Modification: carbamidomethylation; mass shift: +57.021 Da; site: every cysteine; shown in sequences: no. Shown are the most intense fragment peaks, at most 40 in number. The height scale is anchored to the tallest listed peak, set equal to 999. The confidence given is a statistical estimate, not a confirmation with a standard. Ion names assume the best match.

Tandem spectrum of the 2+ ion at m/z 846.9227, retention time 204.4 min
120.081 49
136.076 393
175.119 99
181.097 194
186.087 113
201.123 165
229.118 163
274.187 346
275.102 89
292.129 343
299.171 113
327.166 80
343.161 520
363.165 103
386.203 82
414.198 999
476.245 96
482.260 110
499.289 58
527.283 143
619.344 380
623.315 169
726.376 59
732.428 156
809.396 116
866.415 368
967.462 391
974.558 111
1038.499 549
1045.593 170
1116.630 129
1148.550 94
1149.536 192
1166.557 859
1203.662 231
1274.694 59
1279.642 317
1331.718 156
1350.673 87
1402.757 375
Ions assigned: 120.081 = immonium F; 175.119 = y1; 186.087 = internal-NA; 201.123 = a2; 229.118 = b2; 274.187 = y2; 299.171 = internal-LNA; 343.161 = b3; 386.203 = a4; 414.198 = b4; 476.245 = y4; 499.289 = a5; 527.283 = b5; 623.315 = y5; 726.376 = b7; 809.396 = y6; 866.415 = y7; 967.462 = y8; 1038.499 = y9; 1148.550 = y10-H2O; 1149.536 = y10-NH3; 1166.557 = y10; 1279.642 = y11; 1350.673 = y12
Candidate: DLNAIQATGWFSDVR, probability 99%
Chemical formula: C75H113N21O24 | Calculated monoisotopic mass: 1691.8267 Da | Precursor mass error: +2.4 ppm | Share of listed intensity explained: 67% | Neutral mass: 1691.831 Da | Order taken from the database: D1-L2, S12-D13

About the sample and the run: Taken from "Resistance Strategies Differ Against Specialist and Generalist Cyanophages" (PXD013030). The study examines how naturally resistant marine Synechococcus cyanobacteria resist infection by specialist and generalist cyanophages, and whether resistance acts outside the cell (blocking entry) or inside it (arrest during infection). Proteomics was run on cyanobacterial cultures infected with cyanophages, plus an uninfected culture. Protease used: trypsin. Recorded with HCD fragmentation (instrument: Q Exactive).